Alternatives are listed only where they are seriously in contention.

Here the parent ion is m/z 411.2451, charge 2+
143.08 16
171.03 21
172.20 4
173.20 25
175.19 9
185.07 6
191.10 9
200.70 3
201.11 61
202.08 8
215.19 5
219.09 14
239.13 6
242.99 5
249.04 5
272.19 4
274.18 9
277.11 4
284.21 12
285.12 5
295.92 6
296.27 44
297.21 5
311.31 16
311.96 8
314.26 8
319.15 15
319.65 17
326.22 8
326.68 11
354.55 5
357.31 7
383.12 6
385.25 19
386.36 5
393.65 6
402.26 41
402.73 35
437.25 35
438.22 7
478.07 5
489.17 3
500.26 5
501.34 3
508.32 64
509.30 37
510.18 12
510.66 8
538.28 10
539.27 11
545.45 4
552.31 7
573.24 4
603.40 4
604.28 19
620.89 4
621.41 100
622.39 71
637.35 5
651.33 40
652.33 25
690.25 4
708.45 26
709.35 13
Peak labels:
175.19,y1
274.18,y2
437.25,y3
508.32,y4
621.41,y5
311.31,y5++
708.45,y6
201.11,b2
314.26,b3
385.25,b4
603.40,y5-H2O
296.27,b3-H2O
173.20,a2
357.31,a4
402.26,p-H2O++
386.36,b4 M+1
438.22,y3 M+1
709.35,y6 M+1
Suggested sequence: ISIAYVR, probability 99%
Modifications: none
Molecular formula: C38H64N10O10
Calculated mass: 820.4807 Da
Precursor error: -6.1 ppm
Explained intensity: 48%
Bonds covered: 6 of 6
Taxon: Prymnesium parvum
Residues the ladder does not order: none

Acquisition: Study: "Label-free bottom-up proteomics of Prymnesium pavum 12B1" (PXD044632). Material from Prymnesium parvum was analysed. Sample details: strain: 12B1; material: lyophilized cell pellet; extract: tryptic peptides (urea/SDS lysate). Digested with trypsin. The spectra come from Orbitrap Fusion, and fragmentation was by CID. Low-resolution MS/MS; allow 0.5 m/z on fragment masses.